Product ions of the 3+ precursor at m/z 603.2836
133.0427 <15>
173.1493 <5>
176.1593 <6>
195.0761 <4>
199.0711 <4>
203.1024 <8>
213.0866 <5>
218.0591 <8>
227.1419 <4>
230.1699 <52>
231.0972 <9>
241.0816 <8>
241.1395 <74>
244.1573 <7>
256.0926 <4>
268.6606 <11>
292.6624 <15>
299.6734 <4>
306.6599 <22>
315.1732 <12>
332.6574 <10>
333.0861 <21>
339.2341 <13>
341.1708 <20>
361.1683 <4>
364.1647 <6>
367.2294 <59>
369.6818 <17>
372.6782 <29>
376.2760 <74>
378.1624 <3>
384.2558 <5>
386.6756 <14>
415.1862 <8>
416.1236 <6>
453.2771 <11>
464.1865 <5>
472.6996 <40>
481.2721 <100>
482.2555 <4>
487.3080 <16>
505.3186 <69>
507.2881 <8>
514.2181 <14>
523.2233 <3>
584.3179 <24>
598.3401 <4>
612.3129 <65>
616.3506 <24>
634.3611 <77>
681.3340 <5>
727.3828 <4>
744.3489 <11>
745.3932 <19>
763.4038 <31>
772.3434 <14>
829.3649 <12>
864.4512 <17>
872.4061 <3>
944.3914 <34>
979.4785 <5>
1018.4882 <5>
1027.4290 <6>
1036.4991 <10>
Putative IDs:
1. (+229.16)-HNMC(+57.02)GDTEEEK(+229.16) [very strong]
Elemental formula: C67[13C]8H120N18[15N]2O27S2
Calculated mass: 1806.8282 Da
Species: Rattus norvegicus
Neutral mass: 1806.829 Da
Peak annotations: 133.0427 -> imm. C(cam); 203.1024 -> int(TE-28); 213.0866 -> int(TE-18); 218.0591 -> int(C(+57.02)G); 230.1699 -> intact tag; 231.0972 -> int(TE); 241.1395 -> b2^2+; 244.1573 -> y2-18^2+; 306.6599 -> b3^2+; 333.0861 -> int(C(+57.02)GD); 339.2341 -> a1; 367.2294 -> b1; 376.2760 -> y1; 378.1624 -> b4-17^2+; 386.6756 -> b4^2+; 415.1862 -> b5^2+; 453.2771 -> a2; 464.1865 -> b6-17^2+; 472.6996 -> b6^2+; 481.2721 -> b2; 487.3080 -> y2-18; 505.3186 -> y2; 514.2181 -> b7-18^2+; 523.2233 -> b7^2+; 584.3179 -> a3; 612.3129 -> b3; 616.3506 -> y3-18; 634.3611 -> y3; 744.3489 -> a4; 745.3932 -> y4-18; 763.4038 -> y4; 772.3434 -> b4; 829.3649 -> b5; 864.4512 -> y5; 944.3914 -> b6; 979.4785 -> y6; 1018.4882 -> y7-18; 1027.4290 -> b7-18; 1036.4991 -> y7

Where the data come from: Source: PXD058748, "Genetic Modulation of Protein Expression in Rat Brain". The material is from Rattus norvegicus. Sample conditions: material: whole brain. Proteolytic enzyme: trypsin. MS2 spectra: HCD, acquired on Orbitrap Fusion.